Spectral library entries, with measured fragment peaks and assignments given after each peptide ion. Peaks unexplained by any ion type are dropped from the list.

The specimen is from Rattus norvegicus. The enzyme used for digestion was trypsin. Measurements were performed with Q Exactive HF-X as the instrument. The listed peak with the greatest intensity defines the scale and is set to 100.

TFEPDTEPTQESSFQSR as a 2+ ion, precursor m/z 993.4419
1166.540   100 "y10"
221.130   46 "a2"
1608.710   27 "y14"
249.120   25 "b2"
443.180   20 "internal-EPDT"
711.340   17 "y6"
804.860   16 "y14 2+"
840.390   14 "y7"
1396.640   11 "y12"
583.780   10 "y10 2+"
1295.590   9 "y11"
1149.530   7 "y10-NH3"
624.310   7 "y5"
378.160   6 "b3"
968.440   6 "y8"
1069.490   6 "y9"
1511.650   6 "y13"
795.860   5 "y14-H2O 2+"
796.350   5 "y14-NH3 2+"
262.150   5 "y2"
1148.530   5 "y10-H2O"
537.280   4 "y4"
390.210   4 "y3"
360.160   3 "b3-H2O"
456.210   3 "internal-EPTQ"
277.120   3 "internal-FE"
1277.570   3 "y11-H2O"
673.280   3 "b6-H2O"
951.420   3 "y8-NH3"
217.080   2 "internal-DT"
820.330   2 "b7"
ID confidence: 99%

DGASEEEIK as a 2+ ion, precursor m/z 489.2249
734.360   100 "y6"
260.200   47 "y2"
647.320   32 "y5"
518.280   32 "y4"
805.390   25 "y7"
244.090   24 "b3"
217.080   24 "internal-SE"
259.090   24 "internal-EE"
346.120   15 "internal-SEE"
216.100   13 "a3"
241.080   13 "internal-EE-H2O"
629.310   10 "y5-H2O"
371.230   9 "y3-H2O"
500.270   9 "y4-H2O"
862.400   8 "y8"
313.110   7 "b4-H2O"
388.130   7 "internal-EEE"
328.110   6 "internal-SEE-H2O"
ID confidence: 99%

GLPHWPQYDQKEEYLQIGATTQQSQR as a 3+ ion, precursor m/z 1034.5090
976.480   100 "y9"
235.120   50 "internal-PH"
1089.560   42 "y10"
591.300   34 "b5"
1217.620   31 "y11"
563.310   30 "a5"
919.470   25 "y8"
1256.110   20 "y21 2+"
405.220   19 "b4"
1330.710   19 "y12"
848.420   18 "y7"
646.320   16 "y5"
421.200   14 "internal-PHW"
747.370   11 "y6"
1493.770   10 "y13"
1007.490   9 "b16 2+ isotope"
1200.600   8 "y11-NH3"
377.230   7 "a4"
504.210   6 "internal-PQYD"
1622.820   6 "y14"
518.270   6 "y4"
1751.860   6 "y15"
886.410   6 "b14 2+"
1006.980   6 "b16 2+"
1247.610   6 "y21-NH3 2+"
1094.520   6 "b9"
226.120   5 "internal-PQ"
242.150   5 "internal-LQ"
600.310   5 "y11-H2O 2+"
ID confidence: 99%

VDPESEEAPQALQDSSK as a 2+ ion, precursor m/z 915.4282
973.500   100 "y9"
1044.530   25 "y10"
1389.660   22 "y13"
564.260   17 "y5"
748.380   16 "y7"
677.350   16 "y6"
808.380   13 "y15 2+"
1173.560   13 "y11"
436.200   10 "y4"
321.180   9 "y3"
1302.630   7 "y12"
799.870   6 "y15-NH3 2+"
547.240   6 "y5-NH3"
ID confidence: 99%